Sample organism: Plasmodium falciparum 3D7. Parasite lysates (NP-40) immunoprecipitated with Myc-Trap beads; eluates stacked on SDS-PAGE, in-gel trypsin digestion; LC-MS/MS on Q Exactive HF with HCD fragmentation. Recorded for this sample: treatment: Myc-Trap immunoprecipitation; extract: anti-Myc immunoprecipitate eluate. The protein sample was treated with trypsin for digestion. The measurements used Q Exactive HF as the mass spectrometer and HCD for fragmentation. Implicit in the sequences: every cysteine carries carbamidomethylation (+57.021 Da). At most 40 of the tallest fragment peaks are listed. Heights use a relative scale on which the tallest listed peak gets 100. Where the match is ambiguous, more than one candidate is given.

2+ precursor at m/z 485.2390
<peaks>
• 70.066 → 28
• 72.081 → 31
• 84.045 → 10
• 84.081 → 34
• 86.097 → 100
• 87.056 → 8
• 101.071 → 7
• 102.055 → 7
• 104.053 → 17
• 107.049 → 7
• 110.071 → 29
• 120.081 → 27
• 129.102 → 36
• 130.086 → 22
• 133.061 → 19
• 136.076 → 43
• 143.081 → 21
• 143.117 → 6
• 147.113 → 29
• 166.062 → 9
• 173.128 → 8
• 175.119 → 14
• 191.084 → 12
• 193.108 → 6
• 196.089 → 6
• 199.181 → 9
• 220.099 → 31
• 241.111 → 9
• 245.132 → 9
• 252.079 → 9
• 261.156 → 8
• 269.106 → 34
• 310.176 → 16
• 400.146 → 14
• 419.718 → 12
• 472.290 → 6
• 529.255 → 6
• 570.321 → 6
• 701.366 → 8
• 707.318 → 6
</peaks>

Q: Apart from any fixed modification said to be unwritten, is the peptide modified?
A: No, there is none to report.

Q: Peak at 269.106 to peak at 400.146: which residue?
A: Taking the difference yields 131.040, in agreement with methionine (M), residue mass 131.040.

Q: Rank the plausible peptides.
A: MHMLFYK (near certain, 99%)

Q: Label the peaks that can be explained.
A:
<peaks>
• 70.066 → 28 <unassigned>
• 72.081 → 31 <unassigned>
• 84.045 → 10 <unassigned>
• 84.081 → 34 <K-NH3 immonium>
• 86.097 → 100 <L/I immonium>
• 87.056 → 8 <unassigned>
• 101.071 → 7 <unassigned>
• 102.055 → 7 <unassigned>
• 104.053 → 17 <M immonium>
• 107.049 → 7 <unassigned>
• 110.071 → 29 <H immonium>
• 120.081 → 27 <F immonium>
• 129.102 → 36 <y1-H2O>
• 130.086 → 22 <y1-NH3>
• 133.061 → 19 <unassigned>
• 136.076 → 43 <Y immonium>
• 143.081 → 21 <unassigned>
• 143.117 → 6 <unassigned>
• 147.113 → 29 <y1>
• 166.062 → 9 <unassigned>
• 173.128 → 8 <unassigned>
• 175.119 → 14 <unassigned>
• 191.084 → 12 <unassigned>
• 193.108 → 6 <unassigned>
• 196.089 → 6 <unassigned>
• 199.181 → 9 <unassigned>
• 220.099 → 31 <unassigned>
• 241.111 → 9 <a2>
• 245.132 → 9 <int. ML>
• 252.079 → 9 <unassigned>
• 261.156 → 8 <unassigned>
• 269.106 → 34 <b2>
• 310.176 → 16 <y2>
• 400.146 → 14 <b3>
• 419.718 → 12 <y6++>
• 472.290 → 6 <unassigned>
• 529.255 → 6 <int. HMLF>
• 570.321 → 6 <unassigned>
• 701.366 → 8 <y5>
• 707.318 → 6 <unassigned>
</peaks>